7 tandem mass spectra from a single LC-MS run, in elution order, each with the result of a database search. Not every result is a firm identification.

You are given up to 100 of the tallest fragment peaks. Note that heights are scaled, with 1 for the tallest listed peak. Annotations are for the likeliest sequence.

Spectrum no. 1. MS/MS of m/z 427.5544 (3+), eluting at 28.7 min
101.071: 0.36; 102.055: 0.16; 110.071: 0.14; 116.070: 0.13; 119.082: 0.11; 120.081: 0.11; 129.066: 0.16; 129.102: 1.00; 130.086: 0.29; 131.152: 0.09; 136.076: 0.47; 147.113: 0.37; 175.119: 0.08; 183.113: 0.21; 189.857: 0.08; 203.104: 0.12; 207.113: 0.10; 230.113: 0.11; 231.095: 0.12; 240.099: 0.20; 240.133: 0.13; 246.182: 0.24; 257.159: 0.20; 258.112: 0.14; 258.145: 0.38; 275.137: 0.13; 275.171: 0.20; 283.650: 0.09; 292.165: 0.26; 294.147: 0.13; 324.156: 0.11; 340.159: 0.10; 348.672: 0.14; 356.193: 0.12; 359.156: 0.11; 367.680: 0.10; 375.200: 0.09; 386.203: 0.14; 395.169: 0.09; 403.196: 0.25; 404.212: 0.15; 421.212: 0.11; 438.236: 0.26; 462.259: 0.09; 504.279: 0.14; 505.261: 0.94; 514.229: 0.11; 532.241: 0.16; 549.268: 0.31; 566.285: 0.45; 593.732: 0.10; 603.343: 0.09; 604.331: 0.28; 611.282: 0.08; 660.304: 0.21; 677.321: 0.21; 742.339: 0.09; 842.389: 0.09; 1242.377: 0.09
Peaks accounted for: 147.113 = y1, 275.171 = y2, 404.212 = y3, 505.261 = y4, 604.331 = y5, 292.165 = b2, 421.212 = b3, 549.268 = b4, 275.137 = b4 2+, 677.321 = b5, 129.102 = y1-H2O, 130.086 = y1-NH3, 257.159 = y2-H2O, 258.145 = y2-NH3, 386.203 = y3-H2O, 403.196 = b3-H2O, 532.241 = b4-NH3, 660.304 = b5-NH3, 203.104 = int TQ(deam)-CO, 231.095 = int TQ(deam), 356.193 = int QQV, 359.156 = int TQ(deam)Q, 101.071 = immonium Q, 102.055 = immonium E, 136.076 = immonium Y
Plausible peptides:
- KYEQQVTQ(deam)QK (0.99)
Elemental formula: C55H89N15O20 | Share of listed intensity explained: 61% | Measured neutral mass: 1279.641 Da

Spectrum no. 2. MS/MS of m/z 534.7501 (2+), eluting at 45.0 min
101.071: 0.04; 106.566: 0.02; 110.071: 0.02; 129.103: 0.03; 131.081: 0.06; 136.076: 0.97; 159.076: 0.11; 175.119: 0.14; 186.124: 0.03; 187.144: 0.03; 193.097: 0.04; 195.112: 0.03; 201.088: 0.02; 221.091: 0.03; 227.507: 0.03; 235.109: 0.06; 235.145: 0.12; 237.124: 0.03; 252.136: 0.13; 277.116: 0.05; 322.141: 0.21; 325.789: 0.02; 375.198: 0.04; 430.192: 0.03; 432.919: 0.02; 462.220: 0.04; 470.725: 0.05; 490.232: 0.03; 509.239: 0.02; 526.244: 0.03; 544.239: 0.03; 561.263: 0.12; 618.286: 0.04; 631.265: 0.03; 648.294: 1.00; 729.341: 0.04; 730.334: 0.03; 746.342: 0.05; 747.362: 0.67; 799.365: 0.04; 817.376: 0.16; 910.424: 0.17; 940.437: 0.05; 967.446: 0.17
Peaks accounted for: 175.119 = y1, 561.263 = y4, 648.294 = y5, 747.362 = y6, 910.424 = y7, 967.446 = y8, 159.076 = b2, 322.141 = b3, 430.192 = y3-NH3, 544.239 = y4-NH3, 631.265 = y5-NH3, 730.334 = y6-NH3, 490.232 = b5-H2O, 131.081 = a2, 193.097 = int GY-CO, 221.091 = int GY, 136.076 = immonium Y
Plausible peptides:
- TGYVSNE(me)ER (0.45)
- TGYVSNEE(me)R (0.45)
Measured neutral mass: 1067.486 Da

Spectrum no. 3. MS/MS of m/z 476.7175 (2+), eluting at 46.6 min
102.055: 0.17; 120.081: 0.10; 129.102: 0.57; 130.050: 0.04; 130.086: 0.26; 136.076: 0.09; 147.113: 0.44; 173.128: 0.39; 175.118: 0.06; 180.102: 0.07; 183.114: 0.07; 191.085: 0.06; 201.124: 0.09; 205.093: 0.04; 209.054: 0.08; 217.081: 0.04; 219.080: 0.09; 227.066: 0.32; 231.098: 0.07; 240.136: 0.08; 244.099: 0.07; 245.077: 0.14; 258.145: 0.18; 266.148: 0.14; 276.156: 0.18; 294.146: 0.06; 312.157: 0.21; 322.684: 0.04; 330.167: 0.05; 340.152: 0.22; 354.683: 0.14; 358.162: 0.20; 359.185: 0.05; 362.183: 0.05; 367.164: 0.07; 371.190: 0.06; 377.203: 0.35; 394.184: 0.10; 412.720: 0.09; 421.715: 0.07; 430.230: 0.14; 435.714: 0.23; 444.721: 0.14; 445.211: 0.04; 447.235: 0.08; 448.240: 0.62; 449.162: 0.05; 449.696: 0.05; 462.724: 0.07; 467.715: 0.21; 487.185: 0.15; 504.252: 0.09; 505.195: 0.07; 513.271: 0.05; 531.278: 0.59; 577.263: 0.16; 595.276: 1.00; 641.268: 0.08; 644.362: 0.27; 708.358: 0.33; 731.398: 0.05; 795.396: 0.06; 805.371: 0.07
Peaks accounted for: 147.113 = y1, 276.156 = y2, 377.203 = y3, 448.240 = y4, 595.276 = y5, 708.358 = y6, 354.683 = y6 2+, 795.396 = y7, 245.077 = b2, 358.162 = b3, 505.195 = b4, 129.102 = y1-H2O, 130.086 = y1-NH3, 258.145 = y2-H2O, 430.230 = y4-H2O, 531.278 = y5-CH4SO, 577.263 = y5-H2O, 644.362 = y6-CH4SO, 322.684 = y6-CH4SO 2+, 731.398 = y7-CH4SO, 227.066 = b2-H2O, 340.152 = b3-H2O, 487.185 = b4-H2O, 130.050 = a1, 217.081 = a2, 330.167 = a3, 444.721 = precursor-CH4SO 2+, 467.715 = precursor-H2O 2+, 173.128 = int SL-CO, 183.114 = int SL-H2O, 191.085 = int M(ox)A-CO, 201.124 = int SL, 219.080 = int M(ox)A, 231.098 = int TE, 102.055 = immonium E
Plausible peptides:
- (fo)-ESLM(ox)ATEK (0.90)
Elemental formula: C38H65N9O17S | Share of listed intensity explained: 78% | Measured neutral mass: 951.420 Da

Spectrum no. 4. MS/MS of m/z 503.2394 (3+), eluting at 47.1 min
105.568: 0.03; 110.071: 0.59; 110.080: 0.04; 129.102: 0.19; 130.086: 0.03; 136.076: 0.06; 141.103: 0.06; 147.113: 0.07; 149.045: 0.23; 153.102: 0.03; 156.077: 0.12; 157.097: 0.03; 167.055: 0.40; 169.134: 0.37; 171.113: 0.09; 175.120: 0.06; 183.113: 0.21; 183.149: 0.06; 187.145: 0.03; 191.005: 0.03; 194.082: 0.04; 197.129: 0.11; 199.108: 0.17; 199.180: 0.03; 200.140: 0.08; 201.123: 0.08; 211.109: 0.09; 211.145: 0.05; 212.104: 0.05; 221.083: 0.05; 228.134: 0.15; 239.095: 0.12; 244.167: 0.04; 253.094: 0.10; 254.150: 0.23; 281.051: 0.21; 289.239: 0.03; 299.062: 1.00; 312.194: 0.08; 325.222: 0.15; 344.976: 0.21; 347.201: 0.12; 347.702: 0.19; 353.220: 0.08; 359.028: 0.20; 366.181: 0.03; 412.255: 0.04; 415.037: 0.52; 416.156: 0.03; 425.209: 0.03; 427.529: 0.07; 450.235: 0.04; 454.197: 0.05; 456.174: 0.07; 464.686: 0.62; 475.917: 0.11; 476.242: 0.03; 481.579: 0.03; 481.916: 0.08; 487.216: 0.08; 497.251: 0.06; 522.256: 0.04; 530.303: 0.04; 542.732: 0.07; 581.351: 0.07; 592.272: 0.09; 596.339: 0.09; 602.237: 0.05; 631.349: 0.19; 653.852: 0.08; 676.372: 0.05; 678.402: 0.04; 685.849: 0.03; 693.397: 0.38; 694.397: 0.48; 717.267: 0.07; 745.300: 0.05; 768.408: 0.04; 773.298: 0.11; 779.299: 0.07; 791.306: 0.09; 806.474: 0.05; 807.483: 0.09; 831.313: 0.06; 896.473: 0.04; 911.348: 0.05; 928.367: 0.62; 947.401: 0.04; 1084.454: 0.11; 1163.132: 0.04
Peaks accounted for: 156.077 = y1, 487.216 = y3, 602.237 = y4, 717.267 = y5, 831.313 = y6, 416.156 = y6 2+, 928.367 = y7, 464.686 = y7 2+, 1084.454 = y9, 542.732 = y9 2+, 592.272 = y10 2+, 427.529 = y11 3+, 228.134 = b2, 911.348 = y7-NH3, 456.174 = y7-NH3 2+, 211.109 = b2-NH3, 200.140 = a2, 254.150 = int PVG, 353.220 = int PVGV, 773.298 = int PNDDH(cam)H, 110.071 = immonium H
Plausible peptides:
- LNPVGVPNDDH(cam)HH (0.40)
- LNPVGVPNDDHH(cam)H (0.35)
- other (0.25)
Measured neutral mass: 1506.696 Da

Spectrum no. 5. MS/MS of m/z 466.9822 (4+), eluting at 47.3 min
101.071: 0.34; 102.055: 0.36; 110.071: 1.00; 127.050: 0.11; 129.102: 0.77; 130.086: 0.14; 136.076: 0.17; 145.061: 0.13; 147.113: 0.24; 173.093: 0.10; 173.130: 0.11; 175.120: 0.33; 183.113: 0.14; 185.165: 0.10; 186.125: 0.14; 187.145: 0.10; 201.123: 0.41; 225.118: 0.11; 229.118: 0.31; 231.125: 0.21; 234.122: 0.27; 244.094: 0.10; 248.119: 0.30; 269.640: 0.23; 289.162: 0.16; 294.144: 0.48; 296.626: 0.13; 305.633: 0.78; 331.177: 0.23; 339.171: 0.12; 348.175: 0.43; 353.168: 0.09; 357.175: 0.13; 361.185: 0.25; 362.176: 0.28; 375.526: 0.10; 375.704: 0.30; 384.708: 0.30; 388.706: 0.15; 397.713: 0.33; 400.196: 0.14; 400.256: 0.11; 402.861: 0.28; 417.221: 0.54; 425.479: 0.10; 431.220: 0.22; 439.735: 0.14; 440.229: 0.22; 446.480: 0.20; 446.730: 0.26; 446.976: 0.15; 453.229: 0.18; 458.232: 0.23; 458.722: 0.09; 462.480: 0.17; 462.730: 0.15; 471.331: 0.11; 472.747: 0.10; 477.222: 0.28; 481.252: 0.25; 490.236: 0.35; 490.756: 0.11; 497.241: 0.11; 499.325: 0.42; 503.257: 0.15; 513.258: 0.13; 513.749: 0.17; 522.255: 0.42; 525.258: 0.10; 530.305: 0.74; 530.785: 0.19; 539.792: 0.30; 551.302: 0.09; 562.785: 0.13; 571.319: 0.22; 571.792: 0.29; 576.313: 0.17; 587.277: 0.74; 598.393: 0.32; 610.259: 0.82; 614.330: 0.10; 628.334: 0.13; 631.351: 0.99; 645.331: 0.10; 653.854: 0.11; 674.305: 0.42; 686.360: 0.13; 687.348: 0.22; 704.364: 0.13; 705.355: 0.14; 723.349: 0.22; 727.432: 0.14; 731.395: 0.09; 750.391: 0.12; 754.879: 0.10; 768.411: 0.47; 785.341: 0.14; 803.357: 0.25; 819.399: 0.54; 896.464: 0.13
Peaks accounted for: 175.120 = y1, 289.162 = y2, 417.221 = y3, 530.305 = y4, 631.351 = y5, 768.411 = y6, 384.708 = y6 2+, 896.464 = y7, 522.255 = y8 2+, 571.792 = y9 2+, 628.334 = y10 2+, 503.257 = y12 3+, 248.119 = b5 2+, 610.259 = b6, 305.633 = b6 2+, 723.349 = b7, 362.176 = b7 2+, 400.196 = y3-NH3, 614.330 = y5-NH3, 750.391 = y6-H2O, 375.704 = y6-H2O 2+, 439.735 = y7-H2O 2+, 440.229 = y7-NH3 2+, 513.258 = y8-H2O 2+, 513.749 = y8-NH3 2+, 539.792 = y9-CH4SO 2+, 562.785 = y9-H2O 2+, 477.222 = b5-H2O, 296.626 = b6-H2O 2+, 353.168 = b7-H2O 2+, 145.061 = a2, 462.480 = precursor-H2O 4+, 462.730 = precursor-NH3 4+, 186.125 = int GK, 201.123 = int DL-CO, 229.118 = int DL, 101.071 = immonium Q, 110.071 = immonium H
Plausible peptides:
- (fo)-GSGKHDLVM(ox)QHTLQNR (0.45)
- GSGK(fo)HDLVM(ox)QHTLQNR (0.30)
- GS(fo)GKHDLVM(ox)QHTLQNR (0.05)
- other (0.20)
Measured neutral mass: 1863.900 Da

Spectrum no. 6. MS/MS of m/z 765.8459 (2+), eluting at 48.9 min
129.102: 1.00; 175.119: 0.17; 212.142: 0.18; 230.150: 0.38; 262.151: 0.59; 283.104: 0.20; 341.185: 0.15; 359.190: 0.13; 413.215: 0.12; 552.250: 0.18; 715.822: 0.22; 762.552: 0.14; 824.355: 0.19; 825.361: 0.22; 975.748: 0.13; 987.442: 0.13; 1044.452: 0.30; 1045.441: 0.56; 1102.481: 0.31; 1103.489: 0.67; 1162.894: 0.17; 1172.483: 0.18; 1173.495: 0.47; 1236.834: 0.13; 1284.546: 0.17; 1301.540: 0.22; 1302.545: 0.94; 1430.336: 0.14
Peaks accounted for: 175.119 = y1, 262.151 = y2, 824.355 = y7, 1044.452 = y9, 1172.483 = y10, 1301.540 = y11, 230.150 = b2, 359.190 = b3, 212.142 = b2-H2O, 341.185 = b3-H2O
Plausible peptides:
- TKEQGYFEGNN(deam)SR (0.95)
Elemental formula: C64H95N19O25 | Share of listed intensity explained: 30% | Measured neutral mass: 1529.677 Da

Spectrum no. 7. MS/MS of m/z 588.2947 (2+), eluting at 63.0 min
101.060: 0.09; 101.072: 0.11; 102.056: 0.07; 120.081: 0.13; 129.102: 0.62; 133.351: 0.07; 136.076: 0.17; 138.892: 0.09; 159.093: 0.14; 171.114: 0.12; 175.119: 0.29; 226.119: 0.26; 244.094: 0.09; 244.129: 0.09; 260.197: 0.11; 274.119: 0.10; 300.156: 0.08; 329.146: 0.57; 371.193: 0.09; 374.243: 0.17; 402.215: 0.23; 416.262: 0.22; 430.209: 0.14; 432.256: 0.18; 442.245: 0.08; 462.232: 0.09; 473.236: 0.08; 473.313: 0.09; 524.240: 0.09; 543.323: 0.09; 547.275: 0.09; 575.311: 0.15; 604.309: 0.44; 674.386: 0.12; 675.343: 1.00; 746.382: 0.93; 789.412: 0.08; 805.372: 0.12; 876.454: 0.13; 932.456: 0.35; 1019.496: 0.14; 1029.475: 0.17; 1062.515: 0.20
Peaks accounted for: 175.119 = y1, 432.256 = y4, 547.275 = y5, 604.309 = y6, 675.343 = y7, 746.382 = y8, 932.456 = y9, 1019.496 = y10, 244.129 = b2, 430.209 = b3, 226.119 = b2-H2O, 129.102 = a1, 402.215 = a3, 171.114 = int AV, 244.094 = int AGD, 274.119 = int SW, 159.093 = immonium W
Plausible peptides:
- K(fo)SWAAGDAVSR (0.60)
- (fo)-KSWAAGDAVSR (0.25)
- KS(fo)WAAGDAVSR (0.05)
Measured neutral mass: 1174.575 Da

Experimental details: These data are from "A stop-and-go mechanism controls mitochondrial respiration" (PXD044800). Organism(s): Saccharomyces cerevisiae. Conditions of this sample: material: mitochondria. Proteins were digested with trypsin. Acquired on Orbitrap Exploris 480.